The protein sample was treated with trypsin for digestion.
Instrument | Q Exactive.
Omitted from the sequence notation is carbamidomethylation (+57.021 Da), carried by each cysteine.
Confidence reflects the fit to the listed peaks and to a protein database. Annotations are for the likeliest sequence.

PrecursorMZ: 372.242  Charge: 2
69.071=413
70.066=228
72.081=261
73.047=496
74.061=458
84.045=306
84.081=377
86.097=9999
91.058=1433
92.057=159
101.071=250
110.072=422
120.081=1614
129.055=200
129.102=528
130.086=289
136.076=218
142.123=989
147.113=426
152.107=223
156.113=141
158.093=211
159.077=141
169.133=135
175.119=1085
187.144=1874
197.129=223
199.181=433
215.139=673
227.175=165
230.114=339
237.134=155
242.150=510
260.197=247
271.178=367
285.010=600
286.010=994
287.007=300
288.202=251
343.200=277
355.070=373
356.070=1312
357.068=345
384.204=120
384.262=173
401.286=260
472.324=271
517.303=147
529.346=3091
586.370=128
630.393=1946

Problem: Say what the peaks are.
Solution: immonium T (74.06), immonium L/I (86.10), y1-NH3 (158.09), int TG (159.08), y1 (175.12), a2 (187.14), b2-H2O (197.13), int LL-CO (199.18), b2 (215.14), int LL (227.18), int TGA (230.11), int GAL (242.15), y2-NH3 (271.18), y2 (288.20), b4 (343.20), y3-NH3 (384.26), y3 (401.29), y4 (472.32), y5 (529.35), y6 (630.39)

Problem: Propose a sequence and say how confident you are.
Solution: ITGALLR (prob. 99%)